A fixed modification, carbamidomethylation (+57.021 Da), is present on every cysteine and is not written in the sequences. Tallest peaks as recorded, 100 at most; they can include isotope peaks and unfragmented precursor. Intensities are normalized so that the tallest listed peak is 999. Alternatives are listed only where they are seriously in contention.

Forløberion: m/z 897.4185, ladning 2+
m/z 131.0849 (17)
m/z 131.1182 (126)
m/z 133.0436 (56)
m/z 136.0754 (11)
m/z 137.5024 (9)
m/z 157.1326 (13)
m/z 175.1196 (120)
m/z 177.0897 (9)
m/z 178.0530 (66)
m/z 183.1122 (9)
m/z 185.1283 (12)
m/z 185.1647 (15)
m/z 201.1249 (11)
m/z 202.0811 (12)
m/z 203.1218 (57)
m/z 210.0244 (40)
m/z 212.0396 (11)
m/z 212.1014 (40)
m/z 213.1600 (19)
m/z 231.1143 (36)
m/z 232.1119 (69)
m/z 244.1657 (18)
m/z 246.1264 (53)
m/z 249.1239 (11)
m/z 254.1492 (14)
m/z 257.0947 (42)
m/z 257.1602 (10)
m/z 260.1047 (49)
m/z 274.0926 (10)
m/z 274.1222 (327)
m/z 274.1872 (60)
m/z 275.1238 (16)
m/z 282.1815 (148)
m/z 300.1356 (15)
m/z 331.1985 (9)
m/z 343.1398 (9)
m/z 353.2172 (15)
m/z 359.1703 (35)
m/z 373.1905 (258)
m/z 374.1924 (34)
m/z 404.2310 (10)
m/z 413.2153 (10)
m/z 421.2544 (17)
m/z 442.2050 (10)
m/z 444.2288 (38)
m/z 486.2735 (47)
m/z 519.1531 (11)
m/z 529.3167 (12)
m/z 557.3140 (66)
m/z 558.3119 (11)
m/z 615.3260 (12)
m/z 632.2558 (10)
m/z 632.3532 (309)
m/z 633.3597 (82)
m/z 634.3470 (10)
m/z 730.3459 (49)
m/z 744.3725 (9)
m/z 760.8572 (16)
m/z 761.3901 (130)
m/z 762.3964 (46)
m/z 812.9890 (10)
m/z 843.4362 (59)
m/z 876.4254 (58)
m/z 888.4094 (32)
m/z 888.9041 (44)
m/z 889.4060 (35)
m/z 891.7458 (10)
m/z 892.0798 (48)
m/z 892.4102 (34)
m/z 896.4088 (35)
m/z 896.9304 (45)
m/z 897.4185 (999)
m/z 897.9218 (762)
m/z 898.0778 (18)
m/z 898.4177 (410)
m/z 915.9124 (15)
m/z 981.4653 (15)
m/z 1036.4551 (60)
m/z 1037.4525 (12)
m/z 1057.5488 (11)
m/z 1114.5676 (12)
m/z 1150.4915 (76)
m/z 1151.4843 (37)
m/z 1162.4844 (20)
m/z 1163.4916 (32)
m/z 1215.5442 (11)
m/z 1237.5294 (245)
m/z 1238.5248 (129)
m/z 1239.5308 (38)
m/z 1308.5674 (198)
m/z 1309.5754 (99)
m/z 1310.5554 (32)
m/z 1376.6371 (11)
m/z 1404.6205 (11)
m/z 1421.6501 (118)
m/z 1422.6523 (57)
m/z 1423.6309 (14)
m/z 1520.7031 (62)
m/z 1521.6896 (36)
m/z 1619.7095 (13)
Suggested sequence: LCVLASNCDEPNFVR (99%)
Molecular formula: C75H120N22O25S2
Precursor mass error: -0.7 ppm
Share of listed intensity explained: 81%
Backbone bonds with an ion: 12 of 14
Protein match: Small ribosomal subunit protein eS12 (rps12, Q54PX9)
Residues: 54-68
Protein's organism: Dictyostelium discoideum
Peak identities:
mz,ion
133.0436,imm C(cam)
157.1326,internal LA-CO
175.1196,y1
185.1283,internal LA
185.1647,internal VL-CO
202.0811,internal SN
212.1014,internal PN
213.1600,internal VL
232.1119,internal CV-CO
246.1264,a2
257.1602,y2-NH3
260.1047,internal CV
274.1222,b2
274.1872,y2
275.1238,b2 iso1
359.1703,internal PNF
373.1905,b3
374.1924,b3 iso1
404.2310,y3-NH3
421.2544,y3
444.2288,internal CVLA
486.2735,b4
519.1531,internal NCDE
529.3167,a5
557.3140,b5
558.3119,b5 iso1
615.3260,y5-NH3
632.3532,y5
633.3597,y5 iso1
744.3725,y6-NH3
760.8572,y13++
761.3901,y6
762.3964,y6 iso1
876.4254,y7
888.4094,parent-H2O++
888.9041,parent-NH3++
889.4060,parent-NH3++ iso1
897.4185,parent++
897.9218,parent++ iso1
898.4177,parent++ iso2
1036.4551,y8
1037.4525,y8 iso1
1150.4915,y9
1162.4844,b10
1237.5294,y10
1238.5248,y10 iso1
1239.5308,y10 iso2
1308.5674,y11
1309.5754,y11 iso1
1404.6205,y12-NH3
1421.6501,y12
1422.6523,y12 iso1
1520.7031,y13
1619.7095,b14

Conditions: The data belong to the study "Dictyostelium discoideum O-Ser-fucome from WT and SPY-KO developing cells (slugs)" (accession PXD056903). The analysed material came from Dictyostelium discoideum. Experimental condition: strain: AX3; genotype: wild type; treatment: immunoprecipitation with anti-O-Ser-fucose antibody; extract: anti-FOS immunoprecipitate. Protease for the digest: trypsin. Measured on Q Exactive Plus (HCD).